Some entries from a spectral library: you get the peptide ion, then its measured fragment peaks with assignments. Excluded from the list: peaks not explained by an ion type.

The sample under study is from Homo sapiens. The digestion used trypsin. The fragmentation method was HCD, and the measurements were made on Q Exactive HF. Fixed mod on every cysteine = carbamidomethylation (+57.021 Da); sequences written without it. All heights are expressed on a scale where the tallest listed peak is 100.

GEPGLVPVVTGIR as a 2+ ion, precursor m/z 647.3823
155.081/18 [PG internal]
159.077/4 [a2]
173.128/4 [VT-CO internal]
175.119/16 [y1]
187.071/3 [b2]
201.124/6 [VT internal]
268.165/39 [PGL internal]
345.226/3 [y3]
367.235/14 [PGLV internal]
371.234/3 [y7^2]
454.230/5 [b5]
553.298/3 [b6]
741.462/100 [y7]
840.532/20 [y8]
1010.635/8 [y10]
1107.688/6 [y11]
Assignment confidence: 0.98